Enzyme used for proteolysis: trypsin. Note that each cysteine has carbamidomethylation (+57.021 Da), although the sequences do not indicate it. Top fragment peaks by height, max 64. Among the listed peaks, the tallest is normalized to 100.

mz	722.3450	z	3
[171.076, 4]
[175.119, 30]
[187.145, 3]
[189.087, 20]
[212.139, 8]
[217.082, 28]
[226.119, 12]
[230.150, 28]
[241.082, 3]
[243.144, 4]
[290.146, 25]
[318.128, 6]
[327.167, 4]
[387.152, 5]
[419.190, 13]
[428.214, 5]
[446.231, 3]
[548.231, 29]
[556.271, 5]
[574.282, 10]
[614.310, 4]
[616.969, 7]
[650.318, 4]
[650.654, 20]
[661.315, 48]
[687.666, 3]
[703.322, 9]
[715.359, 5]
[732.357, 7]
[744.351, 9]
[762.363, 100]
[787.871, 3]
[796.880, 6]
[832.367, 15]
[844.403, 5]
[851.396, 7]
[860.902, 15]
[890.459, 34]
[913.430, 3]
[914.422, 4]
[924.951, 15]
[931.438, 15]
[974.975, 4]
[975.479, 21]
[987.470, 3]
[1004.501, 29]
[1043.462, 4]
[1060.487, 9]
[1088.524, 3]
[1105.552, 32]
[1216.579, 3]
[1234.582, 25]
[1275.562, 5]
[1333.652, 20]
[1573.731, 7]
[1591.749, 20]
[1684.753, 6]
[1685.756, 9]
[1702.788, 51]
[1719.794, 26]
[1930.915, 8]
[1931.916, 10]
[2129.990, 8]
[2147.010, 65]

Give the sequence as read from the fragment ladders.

Precursor at m/z 722.3450 and 3+, hence neutral mass 2164.013 Da.

y ladder as read from the C-terminus, with water plus a proton (19.018) as the base:
y1 175.119: +156.101 = R
y2 290.146: +115.027 = D
y3 419.190: +129.044 = E
y4 548.231: +129.041 = E
y5 661.315: +113.084 = L/I
y6 762.363: +101.048 = T
y7 890.459: +128.096 = K
y8 1004.501: +114.042 = N
y9 1105.552: +101.051 = T
y10 1234.582: +129.030 = E
y11 1333.652: +99.070 = V
y13 1591.749: +258.097 = possibly E + E
y14 1719.794: +128.045 = Q
Last y ion to MH+: 445.23 = a gap (residues unknown)

b ions in order from the N-terminus, measured from a proton (1.007):
b2 217.082: +216.075 = a gap, perhaps D + T, or E + S
b3 318.128: +101.046 = T
b4 446.231: +128.103 = K
b5 574.282: +128.051 = Q
b6 703.322: +129.040 = E
b7 832.367: +129.045 = E
b8 931.438: +99.071 = V
b9 1060.487: +129.049 = E
b11 1275.562: +215.075 = a gap, perhaps N + T, or Q + S

Putting the steps together: (216.075 Da)TKQEEVETNKTLEEDR. This is not a full sequence. Leu and Ile weigh the same, so both are written L.

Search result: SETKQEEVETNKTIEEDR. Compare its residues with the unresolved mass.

Gap 216.075 -> SE (216.075)
Whole peptide: calculated 2164.013 Da, measured 2164.013.

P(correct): 99%
Peaks accounted for:
m/z 175.119: y1+
m/z 189.087: a2+
m/z 212.139: internal TK-H2O
m/z 217.082: b2+
m/z 230.150: internal TK
m/z 243.144: internal NK
m/z 290.146: y2+
m/z 318.128: b3+
m/z 387.152: internal QEE
m/z 419.190: y3+
m/z 428.214: b4-H2O+
m/z 446.231: b4+
m/z 548.231: y4+
m/z 556.271: b5-H2O+
m/z 574.282: b5+
m/z 650.318: y16+++
m/z 661.315: y5+
m/z 703.322: b6+
m/z 744.351: y6-H2O+
m/z 762.363: y6+
m/z 787.871: y13-NH3++
m/z 832.367: b7+
m/z 851.396: y14-H2O++
m/z 890.459: y7+
m/z 913.430: b8-H2O+
m/z 914.422: b8-NH3+
m/z 931.438: b8+
m/z 974.975: y16++
m/z 987.470: y8-NH3+
m/z 1004.501: y8+
m/z 1043.462: b9-NH3+
m/z 1060.487: b9+
m/z 1088.524: y9-NH3+
m/z 1105.552: y9+
m/z 1216.579: y10-H2O+
m/z 1234.582: y10+
m/z 1275.562: b11+
m/z 1333.652: y11+
m/z 1573.731: y13-H2O+
m/z 1591.749: y13+
m/z 1702.788: y14-NH3+
m/z 1719.794: y14+
m/z 1930.915: y16-H2O+
m/z 1931.916: y16-NH3+